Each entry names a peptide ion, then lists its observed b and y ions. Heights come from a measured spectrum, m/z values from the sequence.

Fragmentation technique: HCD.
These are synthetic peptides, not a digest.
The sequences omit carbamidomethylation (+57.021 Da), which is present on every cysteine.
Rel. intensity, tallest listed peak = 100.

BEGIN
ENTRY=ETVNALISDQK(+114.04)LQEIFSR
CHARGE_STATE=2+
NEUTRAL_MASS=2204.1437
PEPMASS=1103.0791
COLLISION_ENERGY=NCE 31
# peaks
175.119: 9 = y1
231.098: 7 = b2
262.151: 14 = y2
409.219: 38 = y3
444.209: 8 = b4
515.246: 34 = b5
522.303: 22 = y4
628.330: 20 = b6
651.346: 21 = y5
732.876: 5 = y11^2
741.414: 7 = b7
779.405: 31 = y6
789.418: 9 = y12^2
845.960: 4 = y13^2
881.478: 9 = y14^2
892.489: 30 = y7
938.500: 9 = y15^2
1134.627: 16 = y8
1262.685: 30 = y9
1377.712: 19 = y10
1464.744: 100 = y11
1577.828: 42 = y12
1690.912: 19 = y13
1875.992: 5 = y15
END

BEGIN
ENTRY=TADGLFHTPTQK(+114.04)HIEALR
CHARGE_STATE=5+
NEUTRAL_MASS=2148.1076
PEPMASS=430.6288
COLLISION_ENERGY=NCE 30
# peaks
173.092: 61 = b2
175.119: 46 = y1
288.203: 12 = y2
301.187: 6 = y5^2
345.140: 6 = b4
359.240: 40 = y3
369.716: 39 = y6^2
370.212: 11 = y8^3
436.246: 18 = y10^3
488.283: 97 = y4
490.785: 34 = y7^2
515.615: 31 = y12^3
554.815: 7 = y8^2
564.637: 32 = y13^3
601.367: 82 = y5
602.332: 36 = y14^3
605.339: 21 = y9^2
621.339: 41 = y15^3
653.865: 100 = y10^2
659.682: 27 = y16^3
704.389: 51 = y11^2
706.352: 8 = b12^2
738.426: 65 = y6
END

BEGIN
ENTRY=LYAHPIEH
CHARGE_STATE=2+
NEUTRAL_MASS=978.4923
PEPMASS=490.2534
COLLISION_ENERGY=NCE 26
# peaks
156.077: 100 = y1
277.155: 24 = b2
285.119: 10 = y2
316.661: 13 = y5^2
348.192: 8 = b3
352.180: 33 = y6^2
398.203: 5 = y3
433.711: 25 = y7^2
485.251: 26 = b4
495.256: 65 = y4
632.315: 22 = y5
703.352: 48 = y6
824.430: 25 = b7
866.416: 12 = y7
END

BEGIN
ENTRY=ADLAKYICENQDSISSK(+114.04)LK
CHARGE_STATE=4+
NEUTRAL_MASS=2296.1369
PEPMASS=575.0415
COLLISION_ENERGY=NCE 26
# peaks
147.113: 6 = y1
187.071: 23 = b2
260.197: 7 = y2
300.155: 8 = b3
338.703: 10 = y5^2
371.193: 4 = b4
388.221: 2 = b7^2
395.245: 4 = y6^2
438.761: 2 = y7^2
468.236: 2 = b8^2
496.275: 2 = y8^2
499.287: 3 = b5
502.335: 7 = y3
532.758: 2 = b9^2
560.304: 3 = y9^2
589.367: 27 = y4
589.779: 3 = b10^2
617.325: 5 = y10^2
653.808: 7 = b11^2
662.351: 8 = b6
666.670: 7 = y16^3
676.399: 100 = y5
681.847: 4 = y11^2
704.365: 14 = y17^3
711.322: 6 = b12^2
742.707: 6 = y18^3
754.838: 7 = b13^2
761.862: 10 = y12^2
775.435: 14 = b7
789.483: 17 = y6
876.515: 15 = y7
899.936: 2 = y14^2
935.466: 5 = b8
963.983: 2 = y15^2
991.542: 12 = y8
1064.508: 5 = b9
1119.600: 2 = y9
1178.551: 2 = b10
END

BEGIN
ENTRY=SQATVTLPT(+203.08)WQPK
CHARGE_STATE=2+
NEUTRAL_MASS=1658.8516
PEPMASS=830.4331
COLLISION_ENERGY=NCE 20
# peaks
216.098: 48 = b2
244.166: 64 = y2
287.135: 48 = b3
372.224: 13 = y3
388.183: 37 = b4
487.251: 62 = b5
588.299: 24 = b6
701.383: 100 = b7
END